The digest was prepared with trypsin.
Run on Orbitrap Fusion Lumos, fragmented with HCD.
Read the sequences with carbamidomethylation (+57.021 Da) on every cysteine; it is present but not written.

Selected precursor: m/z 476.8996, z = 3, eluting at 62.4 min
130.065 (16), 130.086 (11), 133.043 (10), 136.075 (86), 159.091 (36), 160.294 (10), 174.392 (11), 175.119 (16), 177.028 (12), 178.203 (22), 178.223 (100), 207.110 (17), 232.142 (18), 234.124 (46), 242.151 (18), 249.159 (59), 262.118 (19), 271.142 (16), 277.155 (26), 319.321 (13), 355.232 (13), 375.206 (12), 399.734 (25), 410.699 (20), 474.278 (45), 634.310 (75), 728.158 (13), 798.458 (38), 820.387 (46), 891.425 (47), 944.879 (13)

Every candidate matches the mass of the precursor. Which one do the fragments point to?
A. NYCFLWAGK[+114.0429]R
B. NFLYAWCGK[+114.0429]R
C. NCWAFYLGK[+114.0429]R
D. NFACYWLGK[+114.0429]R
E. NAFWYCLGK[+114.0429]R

Choice B, NFLYAWCGK[+114.0429]R. Matches among the b and y ions: 2 for A, 8 for B, 2 for C, 3 for D and 2 for E.

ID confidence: firm, 99%
Fragment ions: y1 +R (175.119), y3 +GK[+114.0429] (474.278), y4 +C (634.310), y5 +W (820.387), y5^2+ (410.699), y6 +A (891.425), b2 +NF (262.118), b3 +L (375.206), a2 (234.124), int(LY-CO) (249.159), int(LY) (277.155), immonium C(cam) (133.043), immonium Y (136.075), immonium W (159.091)